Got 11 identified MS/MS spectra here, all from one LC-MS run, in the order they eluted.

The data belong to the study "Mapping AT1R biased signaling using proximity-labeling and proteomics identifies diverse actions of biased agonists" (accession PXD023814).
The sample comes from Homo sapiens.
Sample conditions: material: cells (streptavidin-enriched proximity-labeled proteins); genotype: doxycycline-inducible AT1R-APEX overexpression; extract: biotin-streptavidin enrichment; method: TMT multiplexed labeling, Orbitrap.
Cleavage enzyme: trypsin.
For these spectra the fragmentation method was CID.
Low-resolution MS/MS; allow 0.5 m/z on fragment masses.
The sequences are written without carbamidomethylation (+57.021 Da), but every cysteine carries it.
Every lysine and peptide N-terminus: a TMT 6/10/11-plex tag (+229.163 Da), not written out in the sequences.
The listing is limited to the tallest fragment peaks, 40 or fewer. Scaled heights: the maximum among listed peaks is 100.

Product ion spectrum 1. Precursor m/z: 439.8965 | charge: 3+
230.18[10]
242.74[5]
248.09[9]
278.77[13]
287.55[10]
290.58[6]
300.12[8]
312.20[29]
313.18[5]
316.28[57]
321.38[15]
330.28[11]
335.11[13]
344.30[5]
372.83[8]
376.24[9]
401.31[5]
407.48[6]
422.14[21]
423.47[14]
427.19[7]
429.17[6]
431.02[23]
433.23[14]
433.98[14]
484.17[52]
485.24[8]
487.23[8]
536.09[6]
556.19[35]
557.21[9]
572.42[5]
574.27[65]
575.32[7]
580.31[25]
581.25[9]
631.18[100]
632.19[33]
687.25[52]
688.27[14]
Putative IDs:
1) EQSIFGDHR | near certain, 99%
Labelled peaks:
242.74: y4++
312.20: y2
316.28: y5++
335.11: b4-H2O++
344.30: b4++
372.83: y6++
427.19: y3
433.98: p-H2O+++
484.17: y4
485.24: y4 isotope
487.23: b2
556.19: b3-H2O
557.21: b3-H2O isotope
572.42: b8++
574.27: b3
575.32: b3 isotope
631.18: y5
632.19: y5 isotope
687.25: b4
688.27: b4 isotope

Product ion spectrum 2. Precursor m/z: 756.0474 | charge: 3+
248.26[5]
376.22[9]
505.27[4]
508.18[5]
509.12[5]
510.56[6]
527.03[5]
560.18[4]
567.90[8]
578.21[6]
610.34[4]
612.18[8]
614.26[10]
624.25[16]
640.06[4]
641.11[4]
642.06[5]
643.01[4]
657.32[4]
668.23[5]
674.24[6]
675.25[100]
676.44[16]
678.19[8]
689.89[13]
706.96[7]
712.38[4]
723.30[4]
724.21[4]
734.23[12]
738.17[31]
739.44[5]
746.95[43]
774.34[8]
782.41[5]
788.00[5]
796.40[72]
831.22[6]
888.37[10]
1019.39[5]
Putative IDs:
1) QHSGDHENLMNVPSDK | near certain, 98%
Labelled peaks:
376.22: y1
560.18: y3-H2O
567.90: b8++
578.21: y3
624.25: b9++ or y9++
657.32: y4-H2O
675.25: y4
676.44: y4 isotope
689.89: b10++
738.17: b11-H2O++ or b11-NH3++
746.95: b11++
774.34: y5
796.40: b12++
888.37: y6
1019.39: y7

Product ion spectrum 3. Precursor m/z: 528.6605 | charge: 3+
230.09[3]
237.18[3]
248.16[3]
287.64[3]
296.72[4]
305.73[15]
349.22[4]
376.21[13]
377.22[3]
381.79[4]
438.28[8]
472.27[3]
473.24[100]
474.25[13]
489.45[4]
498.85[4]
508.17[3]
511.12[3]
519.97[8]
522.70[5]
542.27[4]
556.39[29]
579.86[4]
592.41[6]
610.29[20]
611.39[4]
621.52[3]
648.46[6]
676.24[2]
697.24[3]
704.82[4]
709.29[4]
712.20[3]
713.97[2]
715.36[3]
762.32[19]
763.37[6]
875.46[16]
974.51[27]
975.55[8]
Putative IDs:
1) FGTINIVHPK | near certain, 99%
Labelled peaks:
237.18: y2++
305.73: y3++
349.22: a1
376.21: y1
381.79: b5++
438.28: b6++
473.24: y2
474.25: y2 isotope
556.39: b8++
610.29: y3
611.39: y3 isotope
648.46: b4
709.29: y4
762.32: b5
763.37: b5 isotope
875.46: b6
974.51: b7
975.55: b7 isotope

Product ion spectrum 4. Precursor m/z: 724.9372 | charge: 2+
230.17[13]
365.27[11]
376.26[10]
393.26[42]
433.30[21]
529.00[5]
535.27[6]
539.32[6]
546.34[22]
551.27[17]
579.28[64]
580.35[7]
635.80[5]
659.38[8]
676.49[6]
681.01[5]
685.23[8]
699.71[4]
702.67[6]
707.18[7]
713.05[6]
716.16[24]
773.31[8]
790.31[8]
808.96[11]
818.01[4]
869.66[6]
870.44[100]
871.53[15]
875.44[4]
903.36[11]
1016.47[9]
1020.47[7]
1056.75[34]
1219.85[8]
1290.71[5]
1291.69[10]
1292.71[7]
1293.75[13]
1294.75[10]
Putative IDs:
1) YWPNILGK | near certain, 99%
Labelled peaks:
365.27: a1
376.26: y1
393.26: b1
433.30: y2
529.00: y7++
546.34: y3
551.27: a2
579.28: b2
580.35: b2 isotope
659.38: y4
676.49: b3
716.16: p-H2O++
790.31: b4
870.44: y6
871.53: y6 isotope
875.44: a5
903.36: b5
1016.47: b6
1056.75: y7

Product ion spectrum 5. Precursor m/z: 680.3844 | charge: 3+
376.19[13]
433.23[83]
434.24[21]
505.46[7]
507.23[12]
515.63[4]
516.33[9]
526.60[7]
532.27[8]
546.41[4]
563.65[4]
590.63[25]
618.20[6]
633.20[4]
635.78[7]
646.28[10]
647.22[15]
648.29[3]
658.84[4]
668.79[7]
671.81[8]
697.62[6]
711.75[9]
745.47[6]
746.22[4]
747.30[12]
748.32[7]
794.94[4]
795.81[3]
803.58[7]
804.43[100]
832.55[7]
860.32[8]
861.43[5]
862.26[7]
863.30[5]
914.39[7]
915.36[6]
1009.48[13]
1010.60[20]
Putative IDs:
1) QLLYDFPWTNVGK | near certain, 99%
Labelled peaks:
376.19: y1
433.23: y2
434.24: y2 isotope
507.23: y7-NH3++ or y7-H2O++
515.63: y7++
532.27: y3
646.28: y4
647.22: y9++ or b8++
747.30: y5 or b4
794.94: b11-H2O++
862.26: b5
863.30: b5 isotope
1009.48: b6

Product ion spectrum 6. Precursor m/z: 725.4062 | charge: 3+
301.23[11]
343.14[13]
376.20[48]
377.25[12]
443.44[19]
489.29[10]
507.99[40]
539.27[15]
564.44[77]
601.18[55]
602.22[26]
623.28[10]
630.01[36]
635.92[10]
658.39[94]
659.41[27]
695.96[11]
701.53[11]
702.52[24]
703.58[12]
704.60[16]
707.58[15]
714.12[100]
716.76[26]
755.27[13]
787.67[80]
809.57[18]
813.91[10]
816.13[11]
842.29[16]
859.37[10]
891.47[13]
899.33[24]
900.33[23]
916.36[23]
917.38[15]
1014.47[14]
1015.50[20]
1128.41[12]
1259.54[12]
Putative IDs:
1) LPLGGFAELMGSNGPQK | very likely, 90%
Labelled peaks:
301.23: y3++
343.14: b1
376.20: y1
377.25: y1 isotope
507.99: b8++
564.44: b9++
601.18: y3
602.22: y3 isotope
630.01: b10++
658.39: y4 or b11++
755.27: y5-NH3
787.67: b14++
842.29: y6-NH3
859.37: y6
916.36: y7
917.38: y7 isotope
1014.47: b8

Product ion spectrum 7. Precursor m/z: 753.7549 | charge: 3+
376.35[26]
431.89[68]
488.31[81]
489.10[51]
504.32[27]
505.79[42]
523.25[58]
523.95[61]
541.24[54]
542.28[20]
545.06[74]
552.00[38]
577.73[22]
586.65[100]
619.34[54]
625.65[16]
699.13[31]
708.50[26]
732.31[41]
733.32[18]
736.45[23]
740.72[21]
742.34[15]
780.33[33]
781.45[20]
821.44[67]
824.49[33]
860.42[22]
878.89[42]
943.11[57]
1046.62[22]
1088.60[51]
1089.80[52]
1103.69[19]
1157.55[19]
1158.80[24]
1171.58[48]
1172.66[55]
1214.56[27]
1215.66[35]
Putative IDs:
1) AELPLAWFGPPAPAAPPTAR | very likely, 90%
Labelled peaks:
523.25: y11++
541.24: y5
542.28: y5 isotope
552.00: y12++
625.65: y13++
740.72: b12++
780.33: y8
781.45: y8 isotope
824.49: b6 or b14++
860.42: b15++
1157.55: b8
1214.56: b9

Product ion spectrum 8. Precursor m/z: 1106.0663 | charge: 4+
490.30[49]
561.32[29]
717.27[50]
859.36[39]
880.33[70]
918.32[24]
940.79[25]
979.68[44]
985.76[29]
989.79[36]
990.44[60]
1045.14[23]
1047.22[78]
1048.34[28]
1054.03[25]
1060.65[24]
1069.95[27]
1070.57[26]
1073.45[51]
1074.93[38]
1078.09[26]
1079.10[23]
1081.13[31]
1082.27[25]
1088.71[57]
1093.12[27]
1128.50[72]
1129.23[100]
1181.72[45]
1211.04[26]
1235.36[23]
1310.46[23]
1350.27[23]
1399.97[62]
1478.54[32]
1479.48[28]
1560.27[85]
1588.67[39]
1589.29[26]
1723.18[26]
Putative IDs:
1) YMGSHIPESPLQFYVNYPNSGSVSAYGPGLVYGVANK | very likely, 90%
Labelled peaks:
490.30: y2
561.32: y3
717.27: y5
859.36: b13++
880.33: y6
918.32: b6
940.79: b14++
979.68: y7
990.44: b15++
1047.22: b16++
1128.50: b17++
1478.54: b25++
1588.67: b27++

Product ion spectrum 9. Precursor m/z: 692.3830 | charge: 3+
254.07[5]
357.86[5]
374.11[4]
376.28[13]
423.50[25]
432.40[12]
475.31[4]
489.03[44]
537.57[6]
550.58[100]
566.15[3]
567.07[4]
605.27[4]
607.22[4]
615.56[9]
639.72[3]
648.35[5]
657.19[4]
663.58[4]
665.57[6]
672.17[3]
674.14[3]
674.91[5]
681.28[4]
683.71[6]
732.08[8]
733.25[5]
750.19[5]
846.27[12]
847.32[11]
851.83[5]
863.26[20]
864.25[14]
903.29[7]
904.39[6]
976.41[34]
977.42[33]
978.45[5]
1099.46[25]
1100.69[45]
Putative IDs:
1) CTATSLIPVGPIQWFR | very likely, 90%
Labelled peaks:
423.50: y6++
432.40: b6++
550.58: y9++
615.56: b10++
732.08: b5-H2O or y5-NH3
750.19: b5
846.27: y6
863.26: b6
864.25: b6 isotope
903.29: y7
976.41: b7
1099.46: y9

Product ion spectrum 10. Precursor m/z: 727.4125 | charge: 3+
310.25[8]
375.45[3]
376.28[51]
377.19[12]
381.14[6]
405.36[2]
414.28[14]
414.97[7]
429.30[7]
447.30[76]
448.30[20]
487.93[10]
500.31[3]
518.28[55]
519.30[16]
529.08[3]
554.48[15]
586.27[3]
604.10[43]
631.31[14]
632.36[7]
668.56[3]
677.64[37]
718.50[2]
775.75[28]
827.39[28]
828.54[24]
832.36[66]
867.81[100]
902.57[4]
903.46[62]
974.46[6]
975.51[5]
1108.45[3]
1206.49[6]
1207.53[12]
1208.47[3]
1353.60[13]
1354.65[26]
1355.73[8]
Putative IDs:
1) YFYFQEVFPVLAAK | very likely, 90%
Labelled peaks:
376.28: y1
377.19: y1 isotope
414.28: y6++
429.30: y2-H2O
447.30: y2
448.30: y2 isotope
487.93: y7++
500.31: y3-H2O
518.28: y3
519.30: y3 isotope
554.48: b6++
604.10: b7++
631.31: y4
632.36: y4 isotope
668.56: b8-H2O++
677.64: b8++
775.75: b10++
827.39: y6
832.36: b11++ or b4-H2O
867.81: b12++
903.46: b13++
974.46: y7
1206.49: b7
1353.60: b8

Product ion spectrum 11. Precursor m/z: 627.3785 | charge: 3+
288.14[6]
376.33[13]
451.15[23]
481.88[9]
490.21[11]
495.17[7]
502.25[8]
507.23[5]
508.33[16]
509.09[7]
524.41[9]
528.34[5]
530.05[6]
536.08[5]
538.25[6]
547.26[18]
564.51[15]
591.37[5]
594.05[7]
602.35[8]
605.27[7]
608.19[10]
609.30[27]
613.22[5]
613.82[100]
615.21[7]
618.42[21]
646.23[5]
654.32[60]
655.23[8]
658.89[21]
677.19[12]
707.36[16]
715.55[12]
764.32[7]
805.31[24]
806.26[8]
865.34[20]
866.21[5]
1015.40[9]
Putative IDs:
1) LPDVPNPLQILYIR | near certain, 99%
Labelled peaks:
288.14: y2
376.33: b5++
451.15: y3
481.88: b7++
508.33: y8++
547.26: y4-NH3
602.35: b9++
613.82: y10++
654.32: b4
655.23: b4 isotope
658.89: b10++
677.19: y5
715.55: b11++
805.31: y6
806.26: y6 isotope
865.34: b6
866.21: b6 isotope
1015.40: y8